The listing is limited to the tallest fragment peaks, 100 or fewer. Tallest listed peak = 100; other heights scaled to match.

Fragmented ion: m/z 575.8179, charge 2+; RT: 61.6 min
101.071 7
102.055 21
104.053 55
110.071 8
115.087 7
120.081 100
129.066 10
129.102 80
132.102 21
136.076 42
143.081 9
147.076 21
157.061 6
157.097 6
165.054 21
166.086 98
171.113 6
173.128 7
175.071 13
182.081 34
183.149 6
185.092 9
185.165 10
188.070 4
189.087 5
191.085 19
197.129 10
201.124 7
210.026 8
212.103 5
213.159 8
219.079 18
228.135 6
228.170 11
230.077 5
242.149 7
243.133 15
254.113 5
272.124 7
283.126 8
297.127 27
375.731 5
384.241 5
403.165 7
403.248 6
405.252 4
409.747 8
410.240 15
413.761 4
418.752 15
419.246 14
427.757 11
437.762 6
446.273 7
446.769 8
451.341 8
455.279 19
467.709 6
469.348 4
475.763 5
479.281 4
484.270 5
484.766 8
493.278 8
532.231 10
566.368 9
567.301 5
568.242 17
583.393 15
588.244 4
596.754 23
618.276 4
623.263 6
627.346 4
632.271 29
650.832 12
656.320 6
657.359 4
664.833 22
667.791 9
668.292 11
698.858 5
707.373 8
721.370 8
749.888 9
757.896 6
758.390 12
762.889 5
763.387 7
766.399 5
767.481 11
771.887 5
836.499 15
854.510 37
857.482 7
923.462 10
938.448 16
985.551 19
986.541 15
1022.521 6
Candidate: KVKINPSSMF
Reliability: secure, 99%
Formula: C52H87N13O14S; Bond coverage: 7 of 9; Observed mass: 1149.621 Da; Stretches of unproven order: K3-I4, P6-S7
Fragment assignments: 120.081 [immonium F] | 166.086 [y1] | 104.053 [immonium M] | 854.510 [b8] | 297.127 [y2] | 985.551 [b9] | 568.242 [y5] | 836.499 [b8-H2O] | 583.393 [b5] | 418.752 [b8-H2O 2+] | 419.246 [b8-NH3 2+] | 427.757 [b8 2+] | 767.481 [b7] | 228.170 [b2] | 923.462 [y8] | 566.368 [b5-NH3] | 484.766 [b9-NH3 2+] | 493.278 [b9 2+] | 451.341 [b4-H2O] | 272.124 [PSS internal] | 403.165 [PSSM internal] | 1022.521 [y9] | 254.113 [PSS-H2O internal] | 375.731 [b7-NH3 2+] | 567.301 [parent-NH3 2+] | 484.270 [b9-H2O 2+] | 384.241 [b7 2+] | 469.348 [b4]

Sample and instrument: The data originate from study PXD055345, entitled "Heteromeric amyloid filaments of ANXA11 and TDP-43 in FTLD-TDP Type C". The sample was taken from Homo sapiens. Recorded for this sample: material: prefrontal cortex, sarkosyl-insoluble filament extract; clinical group: FTLD-TDP type C; extract: sarkosyl-insoluble, chymotrypsin digest; fraction: 2. Digest: chymotrypsin. These are HCD spectra acquired on Q Exactive Plus.